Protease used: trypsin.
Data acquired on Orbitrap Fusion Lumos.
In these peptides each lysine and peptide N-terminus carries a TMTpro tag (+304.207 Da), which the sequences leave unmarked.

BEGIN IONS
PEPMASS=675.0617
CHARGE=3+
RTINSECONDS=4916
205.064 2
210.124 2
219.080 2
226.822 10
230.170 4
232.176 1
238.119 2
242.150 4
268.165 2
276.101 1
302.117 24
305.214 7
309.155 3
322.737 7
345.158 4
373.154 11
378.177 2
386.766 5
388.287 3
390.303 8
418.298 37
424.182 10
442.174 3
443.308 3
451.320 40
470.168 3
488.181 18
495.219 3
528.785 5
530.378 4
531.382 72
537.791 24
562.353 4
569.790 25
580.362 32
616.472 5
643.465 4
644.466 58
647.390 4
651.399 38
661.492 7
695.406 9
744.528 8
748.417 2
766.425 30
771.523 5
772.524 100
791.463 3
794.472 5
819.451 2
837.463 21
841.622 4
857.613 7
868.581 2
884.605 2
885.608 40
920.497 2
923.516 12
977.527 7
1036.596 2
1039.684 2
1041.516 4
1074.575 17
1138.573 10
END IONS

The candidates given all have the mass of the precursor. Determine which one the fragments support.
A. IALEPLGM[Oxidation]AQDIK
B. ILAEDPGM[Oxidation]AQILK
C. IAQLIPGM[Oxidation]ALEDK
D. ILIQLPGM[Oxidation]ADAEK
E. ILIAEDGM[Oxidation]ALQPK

D, that is, ILIQLPGM[Oxidation]ADAEK. Match counts for b and y ions: 2 for A, 3 for B, 2 for C, 14 for D and 4 for E.

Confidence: firm, 99%
Fragment ions:
205.064	internal-GM[Oxidation]
219.080	internal-M[Oxidation]A
242.150	internal-IQ
268.165	internal-LPG
276.101	internal-GM[Oxidation]A
302.117	internal-PGM[Oxidation]
305.214	tag ion
373.154	internal-PGM[Oxidation]A
390.303	a(1)
418.298	b(1)
451.320	y(1)
488.181	internal-PGM[Oxidation]AD
531.382	b(2)
537.791	y(8)-CH4SO^2
562.353	y(2)-H2O
569.790	y(8)^2
580.362	y(2)
616.472	a(3)
644.466	b(3)
651.399	y(3)
744.528	a(4)
748.417	y(4)-H2O
766.425	y(4)
772.524	b(4)
819.451	y(5)-H2O
837.463	y(5)
857.613	a(5)
868.581	b(5)-NH3
885.608	b(5)
920.497	y(6)-CH4SO
977.527	y(7)-CH4SO
1039.684	b(7)
1041.516	y(7)
1074.575	y(8)-CH4SO
1138.573	y(8)